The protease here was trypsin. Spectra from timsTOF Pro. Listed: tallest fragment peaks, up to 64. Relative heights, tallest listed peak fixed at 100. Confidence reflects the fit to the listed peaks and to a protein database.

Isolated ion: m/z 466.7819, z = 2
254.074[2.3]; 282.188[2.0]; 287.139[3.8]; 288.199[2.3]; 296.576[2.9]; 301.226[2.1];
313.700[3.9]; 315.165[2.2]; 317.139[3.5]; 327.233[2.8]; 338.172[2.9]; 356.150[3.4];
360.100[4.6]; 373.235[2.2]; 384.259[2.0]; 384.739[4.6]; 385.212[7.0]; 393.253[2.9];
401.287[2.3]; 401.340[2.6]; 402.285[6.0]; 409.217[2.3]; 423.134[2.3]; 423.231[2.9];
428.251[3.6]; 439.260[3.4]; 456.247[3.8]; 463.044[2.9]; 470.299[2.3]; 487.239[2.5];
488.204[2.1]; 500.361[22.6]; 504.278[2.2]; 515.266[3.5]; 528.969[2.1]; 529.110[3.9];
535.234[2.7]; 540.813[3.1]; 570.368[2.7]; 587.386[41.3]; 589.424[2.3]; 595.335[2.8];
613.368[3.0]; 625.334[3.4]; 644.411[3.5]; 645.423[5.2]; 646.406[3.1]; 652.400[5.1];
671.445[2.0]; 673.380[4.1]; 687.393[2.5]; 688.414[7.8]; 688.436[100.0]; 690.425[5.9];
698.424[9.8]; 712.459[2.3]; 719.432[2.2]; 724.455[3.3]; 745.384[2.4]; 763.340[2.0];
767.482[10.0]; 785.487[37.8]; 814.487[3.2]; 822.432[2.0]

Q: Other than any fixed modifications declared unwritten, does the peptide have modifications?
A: No, none.

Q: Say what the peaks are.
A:
| m/z | ion |
|---|---|
| 288.199 | y2+ +LR |
| 401.287 | y3+ +L |
| 500.361 | y4+ +V |
| 587.386 | y5+ +S |
| 688.436 | y6+ +T |
| 785.487 | y7+ +P |
| 393.253 | y7++ |
| 384.259 | y3-NH3+ |
| 570.368 | y5-NH3+ |
| 767.482 | y7-H2O+ |
| 384.739 | y7-NH3++ |

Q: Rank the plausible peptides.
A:
1) FPTSVLLR (0.99)

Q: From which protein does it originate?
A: Sensor for unfolded proteins in the ER ire1 (ire1, O94537), residues 391 to 398.